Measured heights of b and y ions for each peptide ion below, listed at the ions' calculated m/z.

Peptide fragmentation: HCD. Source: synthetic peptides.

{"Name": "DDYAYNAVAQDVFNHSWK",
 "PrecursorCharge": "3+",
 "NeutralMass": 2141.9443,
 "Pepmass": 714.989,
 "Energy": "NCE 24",
 "m_z": [147.113,231.061,333.192,394.124,420.224,465.162,557.283,616.296,628.225,665.831,671.326,701.349,758.371,813.305,818.394,839.902,875.421,917.463,956.952,1032.490,1160.548,1231.585,1330.654,1401.691],
 "height": [60,210,20,340,60,200,30,110,30,160,30,200,430,20,70,999,729,30,310,60,60,160,40,10],
 "ion": ["y1","b2","y2","b3","y3","b4","y4","y10 2+","b5","y11 2+","y5","y12 2+","y13 2+","b7","y6","y14 2+","y15 2+","y7","y16 2+","y8","y9","y10","y11","y12"]}

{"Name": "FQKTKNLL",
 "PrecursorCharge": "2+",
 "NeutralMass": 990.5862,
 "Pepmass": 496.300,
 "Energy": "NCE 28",
 "m_z": [132.102,245.186,276.134,358.737,359.229,374.211,404.229,422.766,430.753,505.277,588.372,633.372,716.466,747.415,844.525,860.499],
 "height": [90,120,659,60,40,110,40,140,529,60,280,50,999,100,60,60],
 "ion": ["y1","y2","b2","y6 2+","y3","b6 2+","b3","y7 2+","b7 2+","b4","y5","b5","y6","b6","y7","b7"]}

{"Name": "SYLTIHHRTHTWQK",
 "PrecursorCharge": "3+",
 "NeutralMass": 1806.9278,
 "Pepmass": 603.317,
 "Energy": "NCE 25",
 "m_z": [147.113,251.103,275.171,364.187,465.234,478.757,504.772,547.286,562.298,615.816,623.826,672.358,715.377,722.881,767.389,779.423,800.405,831.418,860.955],
 "height": [120,430,30,90,60,50,20,160,40,290,20,190,80,699,100,999,20,170,40],
 "ion": ["y1","b2","y2","b3","b4","y7 2+","b8 2+","y8 2+","y4","y9 2+","b10 2+","y10 2+","b6","y11 2+","b12 2+","y12 2+","y6","b13 2+","y13 2+"]}

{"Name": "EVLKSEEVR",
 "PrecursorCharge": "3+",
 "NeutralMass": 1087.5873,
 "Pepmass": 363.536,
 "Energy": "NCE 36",
 "m_z": [175.119,229.118,274.187,374.203,403.230,532.273,619.305,747.400],
 "height": [450,20,330,70,270,140,999,90],
 "ion": ["y1","b2","y2","y6 2+","y3","y4","y5","y6"]}